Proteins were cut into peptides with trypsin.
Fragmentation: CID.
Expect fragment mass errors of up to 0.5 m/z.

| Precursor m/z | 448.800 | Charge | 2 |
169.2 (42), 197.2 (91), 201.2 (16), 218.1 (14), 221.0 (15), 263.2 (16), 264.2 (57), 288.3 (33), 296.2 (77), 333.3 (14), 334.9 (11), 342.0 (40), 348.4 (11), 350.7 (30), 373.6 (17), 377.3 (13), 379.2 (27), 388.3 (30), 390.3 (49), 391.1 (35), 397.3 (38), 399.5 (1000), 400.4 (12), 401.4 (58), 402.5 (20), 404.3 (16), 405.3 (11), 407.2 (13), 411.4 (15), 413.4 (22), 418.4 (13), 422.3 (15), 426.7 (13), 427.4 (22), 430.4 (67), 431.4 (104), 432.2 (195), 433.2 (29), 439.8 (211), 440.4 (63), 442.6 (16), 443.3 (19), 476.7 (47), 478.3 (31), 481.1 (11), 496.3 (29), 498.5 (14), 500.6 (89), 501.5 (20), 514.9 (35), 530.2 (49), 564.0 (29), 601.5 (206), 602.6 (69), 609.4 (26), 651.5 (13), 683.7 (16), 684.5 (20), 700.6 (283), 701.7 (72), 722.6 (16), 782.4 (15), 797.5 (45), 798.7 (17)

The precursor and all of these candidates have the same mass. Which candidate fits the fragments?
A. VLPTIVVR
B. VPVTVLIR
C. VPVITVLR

The answer is VPVTVLIR, option B. Ion types: b and y; matched: 6 for A, 14 for B and 10 for C.

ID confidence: near certain
Explained peaks: y7 2+ (399.5) | y6 (700.6) | precursor-H2O 2+ (439.8) | y5 (601.5) | b2 (197.2) | y4 (500.6) | b3 (296.2) | y6 isotope (701.7) | y5 isotope (602.6) | y3 (401.4) | y7 (797.5) | a2 (169.2) | b4 (397.3) | y2 (288.3) | b5 (496.3) | b4-H2O (379.2) | b6 (609.4) | y3 isotope (402.5) | y4 isotope (501.5)